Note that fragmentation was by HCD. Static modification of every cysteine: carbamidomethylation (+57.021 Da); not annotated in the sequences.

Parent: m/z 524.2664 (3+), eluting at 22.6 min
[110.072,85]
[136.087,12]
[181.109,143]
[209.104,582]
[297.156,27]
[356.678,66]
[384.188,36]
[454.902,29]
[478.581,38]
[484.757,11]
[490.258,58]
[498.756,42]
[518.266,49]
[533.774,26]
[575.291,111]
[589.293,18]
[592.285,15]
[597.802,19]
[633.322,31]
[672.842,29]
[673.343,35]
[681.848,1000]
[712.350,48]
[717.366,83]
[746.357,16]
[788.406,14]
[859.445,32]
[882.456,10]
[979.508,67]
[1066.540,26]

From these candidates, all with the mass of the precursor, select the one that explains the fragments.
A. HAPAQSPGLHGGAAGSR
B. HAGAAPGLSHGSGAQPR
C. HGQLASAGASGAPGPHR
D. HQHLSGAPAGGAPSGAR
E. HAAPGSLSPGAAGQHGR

Chosen: A (HAPAQSPGLHGGAAGSR). Per candidate, the matched b and y ions number 18 for A, 5 for B, 1 for C, 2 for D and 4 for E.

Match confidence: 99%
Ion assignments: 518.266 is y6, 575.291 is y7, 712.350 is y8, 356.678 is y8(2+), 882.456 is y10, 979.508 is y11, 490.258 is y11(2+), 1066.540 is y12, 533.774 is y12(2+), 597.802 is y13(2+), 633.322 is y14(2+), 681.848 is y15(2+), 454.902 is y15(3+), 717.366 is y16(2+), 478.581 is y16(3+), 209.104 is b2, 592.285 is b6, 746.357 is b8, 859.445 is b9, 498.756 is b10(2+), 589.293 is y13-17(2+), 672.842 is y15-18(2+), 181.109 is a2, 297.156 is int PAQ, 384.188 is int PAQS, 110.072 is H immonium, 673.343 is y15-18(2+) isotope